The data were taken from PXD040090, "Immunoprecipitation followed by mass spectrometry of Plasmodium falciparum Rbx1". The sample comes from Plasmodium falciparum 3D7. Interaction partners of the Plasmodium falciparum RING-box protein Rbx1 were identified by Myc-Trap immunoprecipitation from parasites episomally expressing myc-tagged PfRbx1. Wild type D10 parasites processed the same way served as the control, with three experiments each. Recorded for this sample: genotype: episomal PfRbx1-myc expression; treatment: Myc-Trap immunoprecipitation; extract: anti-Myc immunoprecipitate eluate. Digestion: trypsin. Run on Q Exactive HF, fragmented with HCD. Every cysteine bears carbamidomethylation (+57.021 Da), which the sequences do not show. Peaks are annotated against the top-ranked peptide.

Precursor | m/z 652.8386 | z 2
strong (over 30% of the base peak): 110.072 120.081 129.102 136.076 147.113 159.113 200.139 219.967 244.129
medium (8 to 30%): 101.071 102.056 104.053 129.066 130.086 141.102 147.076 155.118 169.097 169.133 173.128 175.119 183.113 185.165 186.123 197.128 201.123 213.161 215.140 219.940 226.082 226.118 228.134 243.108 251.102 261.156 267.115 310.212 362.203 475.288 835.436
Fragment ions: {"101.07": "imm(Q)", "104.05": "imm(M)", "129.10": "y1-H2O", "130.09": "y1-NH3", "147.11": "y1", "200.14": "a2", "228.13": "b2", "244.13": "y2-NH3", "261.16": "y2", "362.20": "y3", "475.29": "y4", "835.44": "y8"}
Suggested sequence: NLNQAASMITNK (almost certain)
Molecular formula: C53H93N17O19S
Intensity explained: 42%
Bonds covered: 6 of 11
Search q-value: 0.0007
From protein: Protein transport protein Sec24B, putative (PF3D7_0405100, C0H489)
Taxon: Plasmodium falciparum
Measured neutral mass: 1303.663 Da
Residues the ladder does not order: N1-L2, N3-Q4, A5-M8